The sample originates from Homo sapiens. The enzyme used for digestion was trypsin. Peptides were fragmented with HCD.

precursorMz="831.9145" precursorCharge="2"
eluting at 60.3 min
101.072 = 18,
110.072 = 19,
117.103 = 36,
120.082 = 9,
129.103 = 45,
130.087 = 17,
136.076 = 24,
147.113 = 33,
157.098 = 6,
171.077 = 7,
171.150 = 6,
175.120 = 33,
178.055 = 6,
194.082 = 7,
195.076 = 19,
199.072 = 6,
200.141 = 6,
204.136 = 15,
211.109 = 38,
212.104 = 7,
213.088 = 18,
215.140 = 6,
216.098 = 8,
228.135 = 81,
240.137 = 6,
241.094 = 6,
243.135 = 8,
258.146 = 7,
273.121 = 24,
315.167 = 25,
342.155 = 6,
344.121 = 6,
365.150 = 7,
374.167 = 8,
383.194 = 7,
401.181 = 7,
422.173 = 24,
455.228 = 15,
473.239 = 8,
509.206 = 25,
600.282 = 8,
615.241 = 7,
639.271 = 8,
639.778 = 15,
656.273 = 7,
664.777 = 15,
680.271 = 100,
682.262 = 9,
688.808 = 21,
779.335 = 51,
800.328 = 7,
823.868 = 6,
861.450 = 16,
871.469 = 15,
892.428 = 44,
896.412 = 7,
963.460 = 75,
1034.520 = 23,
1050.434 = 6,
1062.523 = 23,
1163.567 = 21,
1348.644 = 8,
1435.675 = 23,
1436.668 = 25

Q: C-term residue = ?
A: K = lysine.

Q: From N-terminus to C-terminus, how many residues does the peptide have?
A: It has 17 residues.

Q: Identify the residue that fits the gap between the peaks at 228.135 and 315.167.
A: Peak-to-peak difference 87.032; matches serine (S), residue mass 87.032.

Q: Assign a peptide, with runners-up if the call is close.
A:
  VQSGQTVALVGN(+0.98)SGC(+57.02)GK - 0.99

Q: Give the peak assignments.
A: immonium Q at 101.072 | y1-H2O at 129.103 | y1-NH3 at 130.087 | y1 at 147.113 | int VG at 157.098 | a2 at 200.141 | y2 at 204.136 | b2-NH3 at 211.109 | int QS at 216.098 | b2 at 228.135 | int QSG at 273.121 | b3 at 315.167 | int SGQT at 374.167 | int QSGQ at 401.181 | y7 at 680.271 | y8 at 779.335 | y9 at 892.428 | y10 at 963.460 | y11 at 1062.523 | y12 at 1163.567 | y14 at 1348.644 | y15 at 1435.675 | y15 iso1 at 1436.668

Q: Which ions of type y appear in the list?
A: y1, y2, y7, y8, y9, y10, y11, y12, y14 and y15.

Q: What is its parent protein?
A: ATP-dependent translocase ABCB1 (ABCB1, P08183), residues 417 to 433.

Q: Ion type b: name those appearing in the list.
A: b2 and b3.

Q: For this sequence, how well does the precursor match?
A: Error +6.1 ppm vs. calculated m/z 831.9094.